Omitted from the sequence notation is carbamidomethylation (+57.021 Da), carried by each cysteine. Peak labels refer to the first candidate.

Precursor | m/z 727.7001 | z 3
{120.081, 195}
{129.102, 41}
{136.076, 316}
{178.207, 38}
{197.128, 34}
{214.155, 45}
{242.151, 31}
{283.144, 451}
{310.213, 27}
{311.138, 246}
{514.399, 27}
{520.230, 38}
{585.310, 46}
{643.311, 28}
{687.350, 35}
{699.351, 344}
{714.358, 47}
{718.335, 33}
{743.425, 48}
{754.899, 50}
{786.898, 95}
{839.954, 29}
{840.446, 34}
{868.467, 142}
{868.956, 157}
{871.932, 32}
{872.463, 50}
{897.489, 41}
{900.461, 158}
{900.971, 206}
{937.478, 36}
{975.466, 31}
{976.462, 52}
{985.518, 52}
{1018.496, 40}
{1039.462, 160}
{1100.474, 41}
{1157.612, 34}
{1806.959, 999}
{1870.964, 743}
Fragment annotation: y6 743.425; y10 1157.612; y14++ 786.898; y17++ 900.461; y18 1870.964; b2 311.138; y8-CH4SO 897.489; y14-CH4SO++ 754.899; y17-CH4SO++ 868.467; y18-CH4SO 1806.959; a2 283.144; internal PV 197.128; internal LQ-CO 214.155; internal LQ 242.151; imm F 120.081; imm Y 136.076; y17++ M+1 900.971
Best candidate: FYAGGLGSRDPVAM[+15.9949]ALQQQR
Match confidence: high
Formula: C94H149N29O29S; Calculated mass: 2180.0797 Da; Share of listed intensity explained: 73%; Bonds covered: 5 of 19; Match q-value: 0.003; Order taken from the database: F1-Y2, G4-L6, G7-D10, P11-M14, A15-R20

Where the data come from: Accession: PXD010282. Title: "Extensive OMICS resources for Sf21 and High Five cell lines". The study covers Spodoptera frugiperda and Trichoplusia ni. Digestion enzyme: trypsin. The peak lists were processed by MaxQuant, which moves fragments of known charge to their 1+ m/z.